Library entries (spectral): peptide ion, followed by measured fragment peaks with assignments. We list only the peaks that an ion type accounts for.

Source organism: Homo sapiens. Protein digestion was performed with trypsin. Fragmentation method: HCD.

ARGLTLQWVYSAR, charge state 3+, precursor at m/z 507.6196
(1025.6016, 2) <b(9)>
(926.5275, 17) <b(8)>
(909.4733, 7) <y(7)>
(898.5323, 9) <a(8)>
(892.4376, 6) <y(7)-NH3>
(781.4038, 54) <y(6)>
(764.3727, 2) <y(6)-NH3>
(740.4462, 62) <b(7)>
(712.4517, 9) <a(7)>
(612.3873, 30) <b(6)>
(595.3234, 52) <y(5)>
(594.3754, 2) <b(6)-H2O>
(584.3931, 14) <a(6)>
(499.3029, 26) <b(5)>
(496.2551, 100) <y(4)>
(481.2917, 11) <b(5)-H2O>
(479.2282, 6) <y(4)-NH3>
(478.2429, 3) <y(4)-H2O>
(471.3066, 3) <a(5)>
(463.7681, 4) <b(8)²⁺>
(446.2298, 6) <y(7)-H2O²⁺>
(398.2569, 4) <b(4)>
(382.6924, 3) <y(6)-NH3²⁺>
(370.7256, 2) <b(7)²⁺>
(370.2600, 2) <a(4)>
(333.1904, 19) <y(3)>
(316.1638, 4) <y(3)-NH3>
(306.6973, 3) <b(6)²⁺>
(297.6919, 5) <b(6)-H2O²⁺>
(286.1563, 4) <internal WV>
(258.1621, 7) <internal WV-CO>
(246.1580, 4) <y(2)>
(242.1527, 3) <internal LQ>
(229.1312, 4) <y(2)-NH3>
(228.1475, 2) <b(2)>
(215.1409, 2) <internal LT>
(211.1208, 2) <b(2)-NH3>
(187.1453, 3) <internal LT-CO>
(175.1203, 11) <y(1)>
(159.0929, 50) <imm. W>
(158.0937, 3) <y(1)-NH3>
(136.0767, 8) <imm. Y>
How sure: 0.99

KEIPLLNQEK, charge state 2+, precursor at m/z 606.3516
(1083.6000, 14) <y(9)>
(1065.5983, 4) <b(9)>
(954.5522, 18) <y(8)>
(841.4747, 100) <y(7)>
(824.4455, 6) <y(7)-NH3>
(631.3340, 9) <y(5)>
(597.8372, 6) <parent-NH3²⁺>
(566.3253, 3) <internal PLLNQ>
(518.2554, 8) <y(4)>
(501.2268, 5) <y(4)-NH3>
(477.7817, 2) <y(8)²⁺>
(421.2380, 5) <y(7)²⁺>
(371.2276, 33) <b(3)>
(354.2029, 3) <b(3)-NH3>
(353.2166, 17) <b(3)-H2O>
(343.2325, 2) <a(3)>
(258.1439, 10) <b(2)>
(241.1162, 9) <b(2)-NH3>
(240.1333, 20) <b(2)-H2O>
(129.1019, 47) <y(1)-H2O>
How sure: 0.99

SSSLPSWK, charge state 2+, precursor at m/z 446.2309
(804.4236, 8) <y(7)>
(786.4146, 1) <y(7)-H2O>
(717.3898, 44) <y(6)>
(699.3809, 2) <y(6)-H2O>
(630.3588, 11) <y(5)>
(612.3465, 2) <y(5)-H2O>
(517.2752, 100) <y(4)>
(499.2644, 9) <y(4)-H2O>
(437.2246, 2) <parent-H2O²⁺>
(420.2223, 8) <y(3)>
(402.2112, 2) <y(3)-H2O>
(385.2053, 1) <internal SSLP>
(371.1692, 5) <internal PSW>
(357.1746, 4) <b(4)-H2O>
(353.1593, 8) <internal PSW-H2O>
(350.1937, 2) <y(6)-H2O²⁺>
(333.1907, 15) <y(2)>
(316.1650, 1) <y(2)-NH3>
(315.1796, 2) <y(2)-H2O>
(262.1023, 5) <b(3)>
(259.1412, 9) <y(4)²⁺>
(244.0919, 23) <b(3)-H2O>
(201.1225, 2) <internal SL>
(185.0914, 3) <internal PS>
(183.1122, 3) <internal SL-H2O>
(175.0707, 18) <b(2)>
(173.1280, 7) <internal SL-CO>
(159.0910, 6) <imm. W>
(157.0603, 7) <b(2)-H2O>
(147.1122, 4) <y(1)>
(147.0759, 26) <a(2)>
(130.0860, 2) <y(1)-NH3>
(129.1019, 3) <y(1)-H2O>
How sure: 0.99